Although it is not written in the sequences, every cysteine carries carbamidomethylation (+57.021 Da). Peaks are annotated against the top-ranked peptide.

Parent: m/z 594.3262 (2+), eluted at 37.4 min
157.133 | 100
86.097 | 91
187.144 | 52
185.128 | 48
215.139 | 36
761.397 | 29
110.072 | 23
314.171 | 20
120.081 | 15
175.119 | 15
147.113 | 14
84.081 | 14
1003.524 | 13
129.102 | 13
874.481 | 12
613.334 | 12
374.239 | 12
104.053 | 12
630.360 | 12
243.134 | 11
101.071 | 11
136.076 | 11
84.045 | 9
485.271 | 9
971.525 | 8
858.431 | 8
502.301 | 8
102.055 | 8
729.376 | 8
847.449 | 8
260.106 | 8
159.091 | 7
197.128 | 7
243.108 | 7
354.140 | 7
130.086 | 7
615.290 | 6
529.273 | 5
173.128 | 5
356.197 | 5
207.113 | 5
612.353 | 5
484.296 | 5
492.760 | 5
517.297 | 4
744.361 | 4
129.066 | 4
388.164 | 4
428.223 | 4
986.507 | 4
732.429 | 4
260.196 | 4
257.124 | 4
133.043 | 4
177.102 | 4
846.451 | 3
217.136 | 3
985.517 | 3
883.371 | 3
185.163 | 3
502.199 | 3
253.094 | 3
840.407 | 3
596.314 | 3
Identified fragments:
| m/z | ion |
|---|---|
| 147.113 | y1 |
| 260.196 | y2 |
| 374.239 | y3 |
| 502.301 | y4 |
| 630.360 | y5 |
| 761.397 | y6 |
| 874.481 | y7 |
| 1003.524 | y8 |
| 185.128 | b2 |
| 314.171 | b3 |
| 129.102 | y1-H2O |
| 130.086 | y1-NH3 |
| 485.271 | y4-NH3 |
| 613.334 | y5-NH3 |
| 985.517 | y8-H2O |
| 157.133 | a2 |
| 215.139 | internal IE-CO |
| 243.108 | internal QN |
| 243.134 | internal IE |
| 257.124 | internal QQ |
| 260.106 | internal MQ |
| 388.164 | internal MQQ |
| 84.045 | imm. E-H2O |
| 84.081 | imm. K-NH3 |
| 86.097 | imm. L/I |
| 101.071 | imm. Q |
| 102.055 | imm. E |
| 104.053 | imm. M |
Putative IDs:
1) AIEIMQQNLK (prob. 0.99)
Modifications: none
Monoisotopic mass: 1186.6380 Da
Intensity explained: 66%
Backbone bonds with an ion: 8 of 9
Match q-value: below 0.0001
Neutral mass: 1186.638 Da

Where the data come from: The sample was taken from Ovis aries. Protein cleavage by trypsin. MS instrument: Q Exactive Plus.